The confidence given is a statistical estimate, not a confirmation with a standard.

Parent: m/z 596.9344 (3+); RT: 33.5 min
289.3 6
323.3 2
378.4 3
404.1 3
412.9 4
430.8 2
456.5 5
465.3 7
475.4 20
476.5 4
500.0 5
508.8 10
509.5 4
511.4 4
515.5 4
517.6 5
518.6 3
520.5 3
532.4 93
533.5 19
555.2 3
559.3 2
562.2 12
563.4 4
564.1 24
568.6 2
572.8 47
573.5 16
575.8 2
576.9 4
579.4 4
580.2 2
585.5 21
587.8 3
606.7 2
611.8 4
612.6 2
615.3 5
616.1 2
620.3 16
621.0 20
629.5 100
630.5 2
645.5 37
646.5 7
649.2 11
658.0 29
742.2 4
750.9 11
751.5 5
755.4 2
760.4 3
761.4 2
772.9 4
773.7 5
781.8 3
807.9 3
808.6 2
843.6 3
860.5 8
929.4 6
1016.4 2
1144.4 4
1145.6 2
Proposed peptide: NIH[+57.0215]ESC[+57.0215]MSQIGWNR
Conf.: 45%
Other possibilities: [+57.0215]-NIHESC[+57.0215]MSQIGWNR [15%]; NIHE[+57.0215]SC[+57.0215]MSQIGWNR [10%]; NIHESC[+57.0215]M[+57.0215]SQIGWNR [5%]
Same sequence; the site is what is uncertain.
Observed mass: 1787.781 Da
Annotation (best match):
289.3 y2
323.3 y5++
430.8 y7++
465.3 b7++
475.4 y3
476.5 y3 isotope
508.8 b8++
532.4 y4
533.5 y4 isotope
564.1 b9-H2O++ or b9-NH3++
572.8 b9++
629.5 b10++
645.5 y5
646.5 y5 isotope
649.2 b11-H2O++ or b11-NH3++
658.0 b11++
750.9 b12++
807.9 b13++
860.5 y7
929.4 b7

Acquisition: The analysed material came from Homo sapiens. Sample conditions: genotype: G6PD site-specific acetyl-lysine K89; extract: in-gel trypsin digest of G6PD band. For digestion, trypsin was used. Note that the data were acquired on LTQ Orbitrap with CID fragmentation. Expect fragment mass errors of up to 0.5 m/z.